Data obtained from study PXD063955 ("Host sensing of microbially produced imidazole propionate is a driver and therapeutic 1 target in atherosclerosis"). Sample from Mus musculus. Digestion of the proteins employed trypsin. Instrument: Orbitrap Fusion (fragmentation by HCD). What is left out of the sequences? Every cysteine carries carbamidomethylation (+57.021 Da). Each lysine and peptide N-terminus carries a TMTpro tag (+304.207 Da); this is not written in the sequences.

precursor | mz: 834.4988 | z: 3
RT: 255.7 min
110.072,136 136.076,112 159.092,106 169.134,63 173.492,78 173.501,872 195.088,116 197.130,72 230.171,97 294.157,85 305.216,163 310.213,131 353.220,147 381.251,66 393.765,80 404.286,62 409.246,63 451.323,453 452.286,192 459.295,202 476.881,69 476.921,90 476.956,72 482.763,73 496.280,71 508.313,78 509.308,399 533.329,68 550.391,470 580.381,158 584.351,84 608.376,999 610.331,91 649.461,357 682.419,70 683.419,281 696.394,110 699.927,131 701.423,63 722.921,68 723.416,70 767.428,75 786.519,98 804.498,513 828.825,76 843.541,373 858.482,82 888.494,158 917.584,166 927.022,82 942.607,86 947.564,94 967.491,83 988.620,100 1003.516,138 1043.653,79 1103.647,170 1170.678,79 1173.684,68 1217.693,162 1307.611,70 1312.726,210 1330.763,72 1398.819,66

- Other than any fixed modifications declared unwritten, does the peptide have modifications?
  No modification to report.

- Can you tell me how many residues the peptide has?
  Its length is 19 residues.

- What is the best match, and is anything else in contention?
  FGVPVIADGGIQTVGHVVK
Probability: 99%
Not ruled out: none found

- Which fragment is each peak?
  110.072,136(H immonium) 136.076,112(?) 159.092,106(?) 169.134,63(internal VP-CO) 173.492,78(?) 173.501,872(?) 195.088,116(internal GH) 197.130,72(internal VP) 230.171,97(?) 294.157,85(internal VGH) 305.216,163(whole tag) 310.213,131(internal PVI) 353.220,147(internal GVPV) 381.251,66(internal PVIA) 393.765,80(y4++) 404.286,62(?) 409.246,63(?) 451.323,453(y1+) 452.286,192(b1+) 459.295,202(?) 476.881,69(?) 476.921,90(?) 476.956,72(?) 482.763,73(?) 496.280,71(internal PVIAD) 508.313,78(?) 509.308,399(b2+) 533.329,68(?) 550.391,470(y2+) 580.381,158(a3+) 584.351,84(?) 608.376,999(b3+) 610.331,91(?) 649.461,357(y3+) 682.419,70(?) 683.419,281(?) 696.394,110(?) 699.927,131(y11++) 701.423,63(?) 722.921,68(?) 723.416,70(?) 767.428,75(?) 786.519,98(y4+) 804.498,513(b5+) 828.825,76(prec-NH3+++) 843.541,373(y5+) 858.482,82(?) 888.494,158(?) 917.584,166(b6+) 927.022,82(b16++) 942.607,86(y6+) 947.564,94(y16++) 967.491,83(?) 988.620,100(b7+) 1003.516,138(?) 1043.653,79(y7+) 1103.647,170(b8+) 1170.678,79(?) 1173.684,68(?) 1217.693,162(b10+) 1307.611,70(?) 1312.726,210(?) 1330.763,72(?) 1398.819,66(?)